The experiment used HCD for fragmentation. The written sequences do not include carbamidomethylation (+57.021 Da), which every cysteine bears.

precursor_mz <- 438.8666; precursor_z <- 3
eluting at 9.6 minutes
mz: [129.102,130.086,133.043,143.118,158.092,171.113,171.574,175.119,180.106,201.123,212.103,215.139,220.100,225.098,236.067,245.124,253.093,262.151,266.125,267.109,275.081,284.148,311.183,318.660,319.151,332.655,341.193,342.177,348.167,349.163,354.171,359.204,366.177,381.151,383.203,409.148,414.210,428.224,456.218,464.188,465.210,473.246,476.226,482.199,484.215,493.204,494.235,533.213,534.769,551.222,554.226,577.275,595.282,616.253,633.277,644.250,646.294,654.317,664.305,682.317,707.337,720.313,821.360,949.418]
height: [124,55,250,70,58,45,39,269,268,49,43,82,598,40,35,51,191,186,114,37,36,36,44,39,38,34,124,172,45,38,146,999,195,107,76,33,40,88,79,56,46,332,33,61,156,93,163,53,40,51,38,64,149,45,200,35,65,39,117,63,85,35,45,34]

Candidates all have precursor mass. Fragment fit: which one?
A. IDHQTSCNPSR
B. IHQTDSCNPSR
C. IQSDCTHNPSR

IDHQTSCNPSR, choice A. Matches among the b and y ions: 13 for A, 9 for B and 5 for C.

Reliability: 0.99
Peak assignments: 175.119 y1 +R, 262.151 y2 +S, 359.204 y3 +P, 180.106 y3++, 473.246 y4 +N, 633.277 y5 +C, 720.313 y6 +S, 821.360 y7 +T, 949.418 y8 +Q, 366.177 b3 +IDH, 494.235 b4 +Q, 595.282 b5 +T, 682.317 b6 +S, 158.092 y1-NH3, 245.124 y2-NH3, 341.193 y3-H2O, 342.177 y3-NH3, 456.218 y4-NH3, 616.253 y5-NH3, 348.167 b3-H2O, 476.226 b4-H2O, 577.275 b5-H2O, 664.305 b6-H2O, 332.655 b6-H2O++, 201.123 a2, 654.317 a6, 212.103 internal-NP, 225.098 internal-DH-CO, 253.093 internal-DH, 266.125 internal-HQ, 275.081 internal-CN, 381.151 internal-DHQ, 482.199 internal-DHQT, 133.043 Imm-C(cam)